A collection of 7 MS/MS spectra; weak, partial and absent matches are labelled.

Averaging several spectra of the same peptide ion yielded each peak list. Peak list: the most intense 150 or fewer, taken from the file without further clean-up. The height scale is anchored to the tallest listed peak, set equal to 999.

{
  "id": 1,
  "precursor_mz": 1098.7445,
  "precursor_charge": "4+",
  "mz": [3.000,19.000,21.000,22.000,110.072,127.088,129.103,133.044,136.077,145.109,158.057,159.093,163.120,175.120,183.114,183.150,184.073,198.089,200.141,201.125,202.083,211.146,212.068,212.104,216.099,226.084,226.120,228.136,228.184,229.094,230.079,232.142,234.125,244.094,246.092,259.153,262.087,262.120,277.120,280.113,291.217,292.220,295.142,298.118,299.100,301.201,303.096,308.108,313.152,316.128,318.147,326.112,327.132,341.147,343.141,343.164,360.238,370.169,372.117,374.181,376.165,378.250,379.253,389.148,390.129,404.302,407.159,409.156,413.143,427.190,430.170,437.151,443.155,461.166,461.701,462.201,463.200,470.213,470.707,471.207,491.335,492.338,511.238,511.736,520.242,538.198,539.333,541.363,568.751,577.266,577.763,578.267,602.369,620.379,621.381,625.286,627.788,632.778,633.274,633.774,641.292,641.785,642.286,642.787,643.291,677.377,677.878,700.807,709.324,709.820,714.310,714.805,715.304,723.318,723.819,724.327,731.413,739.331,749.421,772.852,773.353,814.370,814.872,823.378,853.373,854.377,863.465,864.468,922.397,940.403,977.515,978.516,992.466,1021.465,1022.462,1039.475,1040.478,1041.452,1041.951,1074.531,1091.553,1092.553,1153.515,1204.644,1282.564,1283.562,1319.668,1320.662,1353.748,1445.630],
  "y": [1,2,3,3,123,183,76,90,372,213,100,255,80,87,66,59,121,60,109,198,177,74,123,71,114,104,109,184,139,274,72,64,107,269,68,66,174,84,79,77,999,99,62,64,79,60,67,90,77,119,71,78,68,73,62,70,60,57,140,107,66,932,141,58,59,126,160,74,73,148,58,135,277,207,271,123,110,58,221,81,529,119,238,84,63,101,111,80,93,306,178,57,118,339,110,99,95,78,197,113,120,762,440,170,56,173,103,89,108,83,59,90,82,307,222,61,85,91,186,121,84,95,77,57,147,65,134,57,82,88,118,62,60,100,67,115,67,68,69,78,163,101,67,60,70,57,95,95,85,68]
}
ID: [iTRAQ4plex]-NNHNNNSVNEYVTC[Carbamidomethyl]FEWMNSNNFVDINNNEELSK[iTRAQ4plex] (probable)
Theoretical neutral mass: 4390.9487 Da | Matched intensity: 43%
Fragment ions:
110.072 immonium H
133.044 immonium C(cam)
136.077 immonium Y
145.109 tag ion
159.093 immonium W
259.153 b1
291.217 y1
292.220 y1 13C
298.118 int(NNS-H2O)
316.128 int(NNS)
343.141 int(NNN)
343.164 int(VNE)
360.238 y2-H2O
376.165 int(NNF)
378.250 y2
379.253 y2 13C
389.148 int(NEY-H2O)
407.159 int(NEY)
409.156 int(TC[Carbamidomethyl]F)
430.170 int(NNNS)
437.151 int(C[Carbamidomethyl]FE)
461.701 b7-NH3++
462.201 b7-NH3++ 13C
463.200 int(FEW)
470.213 b7++
491.335 y3
492.338 y3 13C
511.238 b8-NH3++
511.736 b8-NH3++ 13C
538.198 int(TC[Carbamidomethyl]FE)
602.369 y4-H2O
620.379 y4
621.381 y4 13C
632.778 b10-NH3++
641.292 b10++
714.310 b11-NH3++
714.805 b11-NH3++ 13C
715.304 b11-NH3++ 13C2
731.413 y5-H2O
749.421 y5
814.370 b13-NH3++
814.872 b13-NH3++ 13C
863.465 y6
864.468 y6 13C
922.397 b7-NH3
977.515 y7
978.516 y7 13C
1021.465 b8-NH3
1022.462 b8-NH3 13C
1074.531 y8-NH3
1091.553 y8
1092.553 y8 13C
1204.644 y9
1319.668 y10
1320.662 y10 13C

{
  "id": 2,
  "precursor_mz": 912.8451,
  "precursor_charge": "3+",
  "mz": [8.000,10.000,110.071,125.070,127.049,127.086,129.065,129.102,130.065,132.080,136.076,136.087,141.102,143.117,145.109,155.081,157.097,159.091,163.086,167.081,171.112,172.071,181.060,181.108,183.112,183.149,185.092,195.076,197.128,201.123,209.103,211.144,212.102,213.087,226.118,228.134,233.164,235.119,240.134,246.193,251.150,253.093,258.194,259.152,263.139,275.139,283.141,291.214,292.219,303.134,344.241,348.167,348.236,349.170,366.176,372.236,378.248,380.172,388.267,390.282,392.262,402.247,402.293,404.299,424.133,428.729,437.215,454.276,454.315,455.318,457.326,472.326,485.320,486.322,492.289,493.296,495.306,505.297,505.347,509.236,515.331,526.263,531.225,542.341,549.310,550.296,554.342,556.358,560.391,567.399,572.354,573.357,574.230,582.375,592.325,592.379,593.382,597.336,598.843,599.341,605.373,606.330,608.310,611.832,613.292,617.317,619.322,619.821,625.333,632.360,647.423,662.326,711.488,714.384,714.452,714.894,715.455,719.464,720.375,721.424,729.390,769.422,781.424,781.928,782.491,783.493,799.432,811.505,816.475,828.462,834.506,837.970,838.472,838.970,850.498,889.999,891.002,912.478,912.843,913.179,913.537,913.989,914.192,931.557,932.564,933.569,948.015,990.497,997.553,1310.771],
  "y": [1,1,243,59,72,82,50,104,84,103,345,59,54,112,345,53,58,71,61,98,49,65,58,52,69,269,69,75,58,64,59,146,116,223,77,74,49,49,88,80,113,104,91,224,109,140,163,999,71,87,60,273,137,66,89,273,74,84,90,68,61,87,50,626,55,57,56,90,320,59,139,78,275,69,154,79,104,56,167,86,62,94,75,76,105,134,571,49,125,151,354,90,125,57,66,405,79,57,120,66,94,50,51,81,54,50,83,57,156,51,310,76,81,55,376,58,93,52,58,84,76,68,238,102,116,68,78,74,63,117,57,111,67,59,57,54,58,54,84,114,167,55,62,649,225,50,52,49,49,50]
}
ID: [iTRAQ4plex]-NLLSPLSNNVIHDLMPLESTLK[iTRAQ4plex] (confident)
Theoretical neutral mass: 2735.5135 Da | Matched intensity: 42%
Fragment ions:
110.071 immonium H
145.109 tag ion
259.152 b1
291.214 y1
292.219 y1 13C
344.241 a2
366.176 int(IHD)
372.236 b2
404.299 y2
457.326 a3
485.320 b3
486.322 b3 13C
505.347 y3
526.263 int(PLSNN)
554.342 b4-H2O
572.354 b4
573.357 b4 13C
592.379 y4
593.382 y4 13C
625.333 int(PLSNNV)
714.384 y11++
714.894 y11++ 13C
721.424 y5
781.424 b13++
781.928 b13++ 13C
782.491 b6
783.493 b6 13C
834.506 y6
837.970 b14++
838.472 b14++ 13C
838.970 b14++ 13C2
912.843 prec+++
913.179 prec+++ 13C
931.557 y7
932.564 y7 13C
933.569 y7 13C2

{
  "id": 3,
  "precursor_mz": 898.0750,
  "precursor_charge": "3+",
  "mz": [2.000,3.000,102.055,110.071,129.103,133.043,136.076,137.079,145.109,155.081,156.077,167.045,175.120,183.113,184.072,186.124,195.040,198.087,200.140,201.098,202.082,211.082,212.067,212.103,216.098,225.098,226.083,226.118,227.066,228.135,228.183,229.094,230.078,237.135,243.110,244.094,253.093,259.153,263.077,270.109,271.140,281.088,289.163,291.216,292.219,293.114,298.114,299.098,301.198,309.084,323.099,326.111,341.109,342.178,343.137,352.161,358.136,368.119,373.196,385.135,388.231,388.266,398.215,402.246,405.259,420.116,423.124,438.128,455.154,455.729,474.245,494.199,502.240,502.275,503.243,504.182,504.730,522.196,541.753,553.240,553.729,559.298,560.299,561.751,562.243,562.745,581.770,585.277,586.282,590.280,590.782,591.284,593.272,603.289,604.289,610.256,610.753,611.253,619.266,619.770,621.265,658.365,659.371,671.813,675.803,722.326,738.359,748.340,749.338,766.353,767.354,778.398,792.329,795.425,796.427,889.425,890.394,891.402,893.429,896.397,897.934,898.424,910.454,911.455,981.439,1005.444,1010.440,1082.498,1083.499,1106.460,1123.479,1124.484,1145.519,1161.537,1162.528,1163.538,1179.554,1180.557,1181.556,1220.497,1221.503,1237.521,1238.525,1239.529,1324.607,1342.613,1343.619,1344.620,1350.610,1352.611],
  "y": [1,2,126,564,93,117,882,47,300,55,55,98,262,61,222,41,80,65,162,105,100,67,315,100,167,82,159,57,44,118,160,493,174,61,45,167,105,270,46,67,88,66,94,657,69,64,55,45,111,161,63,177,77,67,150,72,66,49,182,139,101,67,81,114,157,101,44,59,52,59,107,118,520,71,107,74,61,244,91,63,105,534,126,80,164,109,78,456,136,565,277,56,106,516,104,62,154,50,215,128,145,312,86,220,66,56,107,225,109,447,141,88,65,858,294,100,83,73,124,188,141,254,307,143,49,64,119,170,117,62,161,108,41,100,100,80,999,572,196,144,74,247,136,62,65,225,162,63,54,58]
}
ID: [iTRAQ4plex]-NNETYENNNIYPGDDHVGNVNR (confident)
Theoretical neutral mass: 2691.2031 Da | Matched intensity: 71%
Fragment ions:
102.055 immonium E
110.071 immonium H
136.076 immonium Y
137.079 immonium Y 13C
145.109 tag ion
155.081 int(PG)
175.120 y1
200.140 int(NI-CO)
201.098 int(NN-CO)
216.098 int(NE-CO)
225.098 int(DH-CO)
226.083 int(NE-H2O)
228.135 int(NI)
229.094 int(NN)
237.135 int(HV)
244.094 int(NE)
253.093 int(DH)
259.153 b1
270.109 int(PGD)
271.140 int(VGN)
289.163 y2
293.114 int(YE)
342.178 int(NNI)
343.137 int(NNN)
352.161 int(DHV)
358.136 int(ENN)
368.119 int(DDH)
373.196 b2
385.135 int(PGDD)
388.231 y3
398.215 y7++
455.729 y8++
474.245 a3
502.240 b3
502.275 y4
503.243 b3 13C
504.730 y9-NH3++
522.196 int(PGDDH)
541.753 y10++
559.298 y5
560.299 y5 13C
581.770 y11-NH3++
585.277 b4-H2O
586.282 b4-H2O 13C
590.280 y11++
590.782 y11++ 13C
591.284 y11++ 13C2
603.289 b4
604.289 b4 13C
621.265 int(PGDDHV)
658.365 y6
659.371 y6 13C
671.813 y12++
738.359 a5
748.340 b5-H2O
749.338 b5-H2O 13C
766.353 b5
767.354 b5 13C
778.398 y7-NH3
795.425 y7
796.427 y7 13C
893.429 y8-NH3
910.454 y8
911.455 y8 13C
1082.498 y10
1083.499 y10 13C
1106.460 b8-NH3
1123.479 b8
1124.484 b8 13C
1161.537 y11-H2O
1162.528 y11-NH3
1163.538 y11-NH3 13C
1179.554 y11
1180.557 y11 13C
1181.556 y11 13C2
1220.497 b9-NH3
1221.503 b9-NH3 13C
1237.521 b9
1238.525 b9 13C
1239.529 b9 13C2
1324.607 y12-H2O
1342.613 y12
1343.619 y12 13C
1344.620 y12 13C2
1350.610 b10

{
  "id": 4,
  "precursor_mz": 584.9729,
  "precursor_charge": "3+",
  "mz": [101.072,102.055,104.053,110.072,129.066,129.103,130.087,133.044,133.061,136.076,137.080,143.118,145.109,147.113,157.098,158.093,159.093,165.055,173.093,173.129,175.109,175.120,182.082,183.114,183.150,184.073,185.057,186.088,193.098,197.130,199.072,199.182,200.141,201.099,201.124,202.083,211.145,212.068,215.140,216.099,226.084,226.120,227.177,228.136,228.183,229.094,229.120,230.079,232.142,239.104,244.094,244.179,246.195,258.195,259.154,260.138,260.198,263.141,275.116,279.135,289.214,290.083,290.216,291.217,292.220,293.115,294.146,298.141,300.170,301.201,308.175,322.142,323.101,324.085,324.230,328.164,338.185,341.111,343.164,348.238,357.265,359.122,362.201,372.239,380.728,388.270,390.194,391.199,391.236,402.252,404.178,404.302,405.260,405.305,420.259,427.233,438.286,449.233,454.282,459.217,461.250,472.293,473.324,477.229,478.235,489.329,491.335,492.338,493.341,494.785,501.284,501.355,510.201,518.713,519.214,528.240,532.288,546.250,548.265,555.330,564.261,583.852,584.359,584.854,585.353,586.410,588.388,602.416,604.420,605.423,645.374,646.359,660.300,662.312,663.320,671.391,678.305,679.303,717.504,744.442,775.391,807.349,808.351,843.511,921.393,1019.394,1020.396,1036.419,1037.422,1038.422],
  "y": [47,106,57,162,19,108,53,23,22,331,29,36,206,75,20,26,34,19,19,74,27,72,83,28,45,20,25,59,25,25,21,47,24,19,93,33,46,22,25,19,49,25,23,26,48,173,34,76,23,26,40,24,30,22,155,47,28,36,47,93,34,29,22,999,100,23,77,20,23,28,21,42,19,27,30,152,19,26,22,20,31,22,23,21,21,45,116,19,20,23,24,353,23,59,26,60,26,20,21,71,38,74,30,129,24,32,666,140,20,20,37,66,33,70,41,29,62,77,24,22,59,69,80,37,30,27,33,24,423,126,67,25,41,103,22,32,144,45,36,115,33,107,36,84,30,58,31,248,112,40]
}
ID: [iTRAQ4plex]-NMSSNENDIISLK[iTRAQ4plex] (confident)
Theoretical neutral mass: 1751.8967 Da | Matched intensity: 56%
Fragment ions:
102.055 immonium E
104.053 immonium M
145.109 tag ion
173.129 int(IS-CO)
183.114 int(IS-H2O)
184.073 int(SN-H2O)
199.182 int(II-CO)
201.124 int(IS)
202.083 int(SN)
216.099 int(NE-CO)
226.084 int(NE-H2O)
227.177 int(II)
229.120 int(DI)
230.079 int(ND)
244.094 int(NE)
259.154 b1
291.217 y1
292.220 y1 13C
341.111 int(END-H2O)
343.164 int(NDI)
359.122 int(END)
362.201 a2
390.194 b2
391.199 b2 13C
404.302 y2
405.305 y2 13C
449.233 a3
459.217 b3-H2O
473.324 y3-H2O
477.229 b3
478.235 b3 13C
491.335 y3
492.338 y3 13C
493.341 y3 13C2
546.250 b4-H2O
564.261 b4
586.410 y4-H2O
604.420 y4
605.423 y4 13C
660.300 b5-H2O
678.305 b5
679.303 b5 13C
717.504 y5
807.349 b6
808.351 b6 13C
921.393 b7
1019.394 b8-NH3
1020.396 b8-NH3 13C
1036.419 b8
1037.422 b8 13C
1038.422 b8 13C2

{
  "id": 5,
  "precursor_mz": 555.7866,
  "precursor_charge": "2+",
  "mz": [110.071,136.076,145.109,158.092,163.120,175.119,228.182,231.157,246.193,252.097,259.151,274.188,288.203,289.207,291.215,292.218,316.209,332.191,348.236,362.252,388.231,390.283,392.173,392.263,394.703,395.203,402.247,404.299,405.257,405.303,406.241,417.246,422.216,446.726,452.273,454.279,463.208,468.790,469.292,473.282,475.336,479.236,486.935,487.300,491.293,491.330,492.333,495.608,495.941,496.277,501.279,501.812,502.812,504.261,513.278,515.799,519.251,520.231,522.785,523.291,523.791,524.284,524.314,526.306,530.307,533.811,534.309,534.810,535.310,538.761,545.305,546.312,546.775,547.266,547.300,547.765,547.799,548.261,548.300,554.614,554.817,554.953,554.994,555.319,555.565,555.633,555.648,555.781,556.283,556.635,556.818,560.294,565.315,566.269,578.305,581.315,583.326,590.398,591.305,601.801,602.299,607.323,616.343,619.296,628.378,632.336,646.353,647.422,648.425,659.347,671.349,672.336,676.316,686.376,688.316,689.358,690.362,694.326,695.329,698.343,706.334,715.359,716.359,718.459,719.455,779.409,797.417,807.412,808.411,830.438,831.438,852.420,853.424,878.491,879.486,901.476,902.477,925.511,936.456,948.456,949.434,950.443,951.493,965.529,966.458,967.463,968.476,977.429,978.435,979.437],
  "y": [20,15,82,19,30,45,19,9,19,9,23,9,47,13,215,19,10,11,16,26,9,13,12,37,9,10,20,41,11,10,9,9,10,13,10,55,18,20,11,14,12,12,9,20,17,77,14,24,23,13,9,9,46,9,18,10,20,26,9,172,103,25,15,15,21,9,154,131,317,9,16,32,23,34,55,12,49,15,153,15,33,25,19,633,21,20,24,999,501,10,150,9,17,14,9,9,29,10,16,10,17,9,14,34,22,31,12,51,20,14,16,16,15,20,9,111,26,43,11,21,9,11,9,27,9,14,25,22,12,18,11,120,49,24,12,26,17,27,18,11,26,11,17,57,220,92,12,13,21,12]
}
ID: [iTRAQ4plex]-NYGSQLER (confident)
Theoretical neutral mass: 1109.5587 Da | Matched intensity: 34%
Fragment ions:
136.076 immonium Y
145.109 tag ion
158.092 y1-NH3
175.119 y1
231.157 a1
259.151 b1
417.246 y3
422.216 b2
479.236 b3
545.305 y4
548.261 b4-H2O
555.781 prec++
556.283 prec++ 13C
566.269 b4
632.336 y5
671.349 y6-H2O
672.336 y6-NH3
676.316 b5-H2O
689.358 y6
690.362 y6 13C
694.326 b5
695.329 b5 13C
779.409 a6
807.412 b6
808.411 b6 13C
852.420 y7
853.424 y7 13C
936.456 b7

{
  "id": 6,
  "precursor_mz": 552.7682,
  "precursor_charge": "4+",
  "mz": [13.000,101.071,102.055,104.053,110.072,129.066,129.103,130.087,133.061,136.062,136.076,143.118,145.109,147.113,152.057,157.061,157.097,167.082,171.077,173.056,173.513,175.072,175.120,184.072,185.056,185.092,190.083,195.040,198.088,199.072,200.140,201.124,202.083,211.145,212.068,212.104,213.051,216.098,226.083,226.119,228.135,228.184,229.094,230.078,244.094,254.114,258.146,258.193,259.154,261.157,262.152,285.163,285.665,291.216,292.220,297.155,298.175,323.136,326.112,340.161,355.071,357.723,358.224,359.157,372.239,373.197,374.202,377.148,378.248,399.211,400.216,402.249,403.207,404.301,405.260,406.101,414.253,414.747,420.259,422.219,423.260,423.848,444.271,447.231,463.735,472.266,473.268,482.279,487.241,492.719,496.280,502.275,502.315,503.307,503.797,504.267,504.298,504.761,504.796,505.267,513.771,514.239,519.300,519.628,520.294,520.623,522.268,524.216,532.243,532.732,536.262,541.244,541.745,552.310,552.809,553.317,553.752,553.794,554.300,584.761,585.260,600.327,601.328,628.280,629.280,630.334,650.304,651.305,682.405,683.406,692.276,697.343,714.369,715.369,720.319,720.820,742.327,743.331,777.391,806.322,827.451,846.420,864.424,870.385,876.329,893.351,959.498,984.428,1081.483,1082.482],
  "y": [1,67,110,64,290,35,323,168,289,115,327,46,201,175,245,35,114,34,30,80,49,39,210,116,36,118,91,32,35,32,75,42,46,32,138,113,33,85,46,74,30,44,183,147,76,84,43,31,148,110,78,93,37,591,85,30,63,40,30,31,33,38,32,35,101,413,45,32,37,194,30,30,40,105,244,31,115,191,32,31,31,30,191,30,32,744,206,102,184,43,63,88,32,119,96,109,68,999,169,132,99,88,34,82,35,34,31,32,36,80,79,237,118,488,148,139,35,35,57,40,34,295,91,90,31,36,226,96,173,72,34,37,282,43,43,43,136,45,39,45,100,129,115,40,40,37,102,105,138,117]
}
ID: [iTRAQ4plex]-NNVPLSPSSSPNQNNDHSR (confident)
Theoretical neutral mass: 2207.0437 Da | Matched intensity: 29%
Fragment ions:
101.071 immonium Q
110.072 immonium H
145.109 tag ion
175.120 y1
259.154 b1
262.152 y2
298.175 int(PLS)
340.161 int(PNQ)
359.157 int(SPSS)
373.197 b2
374.202 b2 13C
399.211 y3
400.216 y3 13C
444.271 a3
472.266 b3
473.268 b3 13C
492.719 y8++
514.239 y4
532.243 y9-H2O++
532.732 y9-NH3++
541.244 y9++
541.745 y9++ 13C
584.761 y10++
585.260 y10++ 13C
628.280 y5
629.280 y5 13C
682.405 b5
683.406 b5 13C
720.319 y13++
720.820 y13++ 13C
742.327 y6
743.331 y6 13C
870.385 y7
984.428 y8
1081.483 y9
1082.482 y9 13C

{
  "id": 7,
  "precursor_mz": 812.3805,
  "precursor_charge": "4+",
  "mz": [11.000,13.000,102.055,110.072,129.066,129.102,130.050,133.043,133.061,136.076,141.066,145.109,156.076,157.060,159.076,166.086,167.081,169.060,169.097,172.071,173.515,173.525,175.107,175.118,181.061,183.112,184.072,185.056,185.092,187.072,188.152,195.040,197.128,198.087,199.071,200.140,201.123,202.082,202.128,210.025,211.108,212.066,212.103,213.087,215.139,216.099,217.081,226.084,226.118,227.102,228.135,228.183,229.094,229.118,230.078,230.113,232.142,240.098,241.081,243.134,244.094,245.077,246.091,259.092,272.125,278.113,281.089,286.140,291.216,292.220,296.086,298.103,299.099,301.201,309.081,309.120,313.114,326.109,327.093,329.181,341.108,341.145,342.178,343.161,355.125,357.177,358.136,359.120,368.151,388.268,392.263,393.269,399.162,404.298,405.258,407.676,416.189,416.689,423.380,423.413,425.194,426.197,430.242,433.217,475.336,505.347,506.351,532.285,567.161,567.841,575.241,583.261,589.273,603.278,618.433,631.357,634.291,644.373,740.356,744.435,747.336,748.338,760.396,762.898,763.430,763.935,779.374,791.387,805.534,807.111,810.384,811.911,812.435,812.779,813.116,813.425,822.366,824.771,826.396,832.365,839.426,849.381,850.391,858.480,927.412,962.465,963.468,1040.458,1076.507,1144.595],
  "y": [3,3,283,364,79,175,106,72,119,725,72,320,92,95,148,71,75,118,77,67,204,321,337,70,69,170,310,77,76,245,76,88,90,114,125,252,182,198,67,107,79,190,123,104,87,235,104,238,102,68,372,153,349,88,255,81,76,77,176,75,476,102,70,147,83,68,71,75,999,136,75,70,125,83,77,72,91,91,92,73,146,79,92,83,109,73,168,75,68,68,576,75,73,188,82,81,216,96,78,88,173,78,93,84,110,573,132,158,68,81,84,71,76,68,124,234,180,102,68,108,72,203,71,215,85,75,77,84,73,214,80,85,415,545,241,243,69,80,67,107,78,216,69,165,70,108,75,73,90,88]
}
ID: [iTRAQ4plex]-SSNSNNTINENIEESNINDS[Phospho]NNIITK[iTRAQ4plex] (possible); or [iTRAQ4plex]-SSNSNNTINENIEES[Phospho]NINDSNNIITK[iTRAQ4plex] (unlikely)
Too few site-determining ions to place the modification firmly.
Fragment ions (first sequence):
102.055 immonium E
145.109 tag ion
232.142 b1
291.216 y1
292.220 y1 13C
301.201 y4-NH3++
329.181 int(NTI)
342.178 int(NIN)
343.161 int(IND)
357.177 int(INE)
358.136 int(NEN)
392.263 y2
393.269 y2 13C
416.189 b3-NH3
433.217 b3
505.347 y3
506.351 y3 13C
618.433 y4
634.291 b5
748.338 b6
832.365 b7-NH3
849.381 b7
850.391 b7 13C
962.465 b8
963.468 b8 13C
1076.507 b9
1144.595 y9-H3PO4

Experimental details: Sample: Plasmodium falciparum. The fragments were produced by HCD.